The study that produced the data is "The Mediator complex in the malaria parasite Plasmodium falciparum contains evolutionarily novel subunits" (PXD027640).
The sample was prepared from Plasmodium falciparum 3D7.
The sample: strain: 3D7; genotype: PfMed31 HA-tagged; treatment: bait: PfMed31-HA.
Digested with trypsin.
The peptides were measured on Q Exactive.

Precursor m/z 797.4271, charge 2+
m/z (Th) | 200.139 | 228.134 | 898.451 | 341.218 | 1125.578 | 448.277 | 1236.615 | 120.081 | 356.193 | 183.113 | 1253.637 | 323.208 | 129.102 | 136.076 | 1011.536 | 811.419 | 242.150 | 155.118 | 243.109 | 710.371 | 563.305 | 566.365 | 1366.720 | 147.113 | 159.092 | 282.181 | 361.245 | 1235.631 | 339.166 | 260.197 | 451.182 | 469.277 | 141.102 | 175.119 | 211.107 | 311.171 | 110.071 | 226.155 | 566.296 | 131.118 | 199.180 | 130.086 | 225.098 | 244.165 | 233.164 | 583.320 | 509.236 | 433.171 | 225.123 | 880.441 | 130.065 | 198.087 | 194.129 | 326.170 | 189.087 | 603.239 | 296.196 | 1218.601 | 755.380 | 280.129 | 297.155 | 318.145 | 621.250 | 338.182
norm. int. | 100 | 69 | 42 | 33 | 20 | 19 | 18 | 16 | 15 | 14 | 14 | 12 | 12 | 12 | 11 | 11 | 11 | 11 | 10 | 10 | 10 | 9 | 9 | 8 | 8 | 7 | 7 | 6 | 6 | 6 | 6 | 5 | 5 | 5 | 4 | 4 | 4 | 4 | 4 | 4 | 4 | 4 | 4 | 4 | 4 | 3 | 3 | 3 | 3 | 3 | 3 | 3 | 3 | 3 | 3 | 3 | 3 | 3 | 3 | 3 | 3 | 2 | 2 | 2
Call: NLIQNISTFDSTLK
Confidence: secure, 99%
Mods: none | Molecular formula: C70H116N18O24 | Monoisotopic mass: 1592.8410 Da | Precursor mass error: -0.8 ppm | Intensity explained: 77% | Backbone bonds with an ion: 12 of 13 | From protein: Mediator of RNA polymerase II transcription subunit 10, putative (PF3D7_0707600, Q8IC13)
Identified fragments:
| m/z | ion |
|---|---|
| 147.11 | y1 |
| 260.20 | y2 |
| 361.25 | y3 |
| 448.28 | y4 |
| 563.31 | y5 |
| 710.37 | y6 |
| 811.42 | y7 |
| 898.45 | y8 |
| 1011.54 | y9 |
| 1125.58 | y10 |
| 1253.64 | y11 |
| 1366.72 | y12 |
| 228.13 | b2 |
| 341.22 | b3 |
| 469.28 | b4 |
| 583.32 | b5 |
| 129.10 | y1-18 |
| 130.09 | y1-17 |
| 880.44 | y8-18 |
| 1235.63 | y11-18 |
| 1236.62 | y11-17 |
| 211.11 | b2-17 |
| 323.21 | b3-18 |
| 566.30 | b5-17 |
| 200.14 | a2 |
| 189.09 | int ST |
| 242.15 | int IQ |
| 243.11 | int QN |
| 356.19 | int IQN |
| 451.18 | int STFD |
| 120.08 | Imm-F |